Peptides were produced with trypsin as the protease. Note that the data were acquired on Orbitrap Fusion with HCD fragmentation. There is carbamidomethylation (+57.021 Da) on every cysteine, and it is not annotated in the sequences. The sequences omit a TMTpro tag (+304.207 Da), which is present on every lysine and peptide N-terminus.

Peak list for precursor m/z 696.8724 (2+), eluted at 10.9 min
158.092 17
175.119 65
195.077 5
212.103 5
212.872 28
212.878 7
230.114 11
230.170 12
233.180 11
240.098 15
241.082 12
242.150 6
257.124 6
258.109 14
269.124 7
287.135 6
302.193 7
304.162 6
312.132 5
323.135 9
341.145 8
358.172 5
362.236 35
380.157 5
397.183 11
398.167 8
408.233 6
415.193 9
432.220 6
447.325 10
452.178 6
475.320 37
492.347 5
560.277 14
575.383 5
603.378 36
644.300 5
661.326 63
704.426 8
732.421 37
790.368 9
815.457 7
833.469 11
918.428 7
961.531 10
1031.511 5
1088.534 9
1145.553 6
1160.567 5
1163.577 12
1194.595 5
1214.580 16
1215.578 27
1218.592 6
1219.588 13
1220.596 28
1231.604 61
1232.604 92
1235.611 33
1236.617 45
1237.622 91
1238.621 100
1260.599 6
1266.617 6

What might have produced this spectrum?
GLQETQQER
Certainty: almost certain, 99%

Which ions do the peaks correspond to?
158.092 -> y1-NH3 | 175.119 -> y1 | 287.135 -> y2-NH3 | 304.162 -> y2 | 358.172 -> int TQQ | 362.236 -> b1 | 415.193 -> y3-NH3 | 432.220 -> y3 | 447.325 -> a2 | 475.320 -> b2 | 560.277 -> y4 | 575.383 -> a3 | 603.378 -> b3 | 644.300 -> y5-NH3 | 661.326 -> y5 | 704.426 -> a4 | 732.421 -> b4 | 790.368 -> y6 | 815.457 -> b5-H2O | 833.469 -> b5 | 918.428 -> y7 | 961.531 -> b6 | 1031.511 -> y8

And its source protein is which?
Neurosecretory protein VGF (Vgf, P20156), residues 353 to 361.

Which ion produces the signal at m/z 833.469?
The m/z 833.469 peak is b5, meaning the first 5 residues (GLQET), charge 1+.

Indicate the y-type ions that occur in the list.
y1, y2, y3, y4, y5, y6, y7 and y8.

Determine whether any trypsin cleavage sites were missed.
No site was missed.